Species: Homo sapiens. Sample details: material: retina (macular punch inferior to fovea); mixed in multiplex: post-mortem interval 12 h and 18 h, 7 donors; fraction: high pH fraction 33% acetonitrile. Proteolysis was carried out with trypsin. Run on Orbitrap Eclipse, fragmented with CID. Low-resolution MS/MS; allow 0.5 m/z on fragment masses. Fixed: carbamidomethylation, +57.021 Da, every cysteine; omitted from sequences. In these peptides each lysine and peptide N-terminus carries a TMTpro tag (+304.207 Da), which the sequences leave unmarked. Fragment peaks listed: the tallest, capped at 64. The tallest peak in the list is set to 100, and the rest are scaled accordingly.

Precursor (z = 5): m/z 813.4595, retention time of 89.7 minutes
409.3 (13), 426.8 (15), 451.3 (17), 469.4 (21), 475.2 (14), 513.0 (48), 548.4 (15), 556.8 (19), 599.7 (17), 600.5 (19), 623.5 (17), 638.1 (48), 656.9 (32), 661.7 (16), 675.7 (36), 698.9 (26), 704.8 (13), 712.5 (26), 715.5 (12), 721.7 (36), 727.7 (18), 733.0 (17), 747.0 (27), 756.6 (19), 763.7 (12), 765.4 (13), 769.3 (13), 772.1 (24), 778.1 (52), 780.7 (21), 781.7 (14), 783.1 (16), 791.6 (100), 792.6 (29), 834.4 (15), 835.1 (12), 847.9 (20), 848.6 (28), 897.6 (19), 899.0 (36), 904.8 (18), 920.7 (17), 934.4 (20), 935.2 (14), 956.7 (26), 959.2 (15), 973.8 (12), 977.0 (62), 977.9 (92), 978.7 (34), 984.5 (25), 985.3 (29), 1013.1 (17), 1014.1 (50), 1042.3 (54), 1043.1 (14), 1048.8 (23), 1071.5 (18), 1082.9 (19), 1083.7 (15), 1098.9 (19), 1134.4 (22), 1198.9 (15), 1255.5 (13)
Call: KDGN(deam)ASGTTLLEALDCILPPTRPTDKPLR
Confidence: 0.95
Elemental formula: C159[13C]21H303N41[15N]6O55S; Theoretical neutral mass: 4062.2605 Da; Precursor mass error: +0.2 ppm; Backbone bonds with an ion: 12 of 28; Neutral mass: 4062.261 Da
Fragment ions: [(791.6, "y11(2+)"), (1042.3, "y15(2+)"), (778.1, "b10(2+)"), (1014.1, "y25(3+)"), (513.0, "b4(2+)"), (721.7, "b9(2+)"), (899.0, "b12(2+)"), (656.9, "y14(3+)"), (1048.8, "b15(2+)"), (1134.4, "y17(2+)"), (1098.9, "y16(2+)"), (1071.5, "y27(3+)"), (733.0, "y16(3+)"), (426.8, "b2(2+)"), (1198.9, "y18(2+)"), (548.4, "b5(2+)"), (1255.5, "y19(2+)"), (409.3, "y4(2+)")]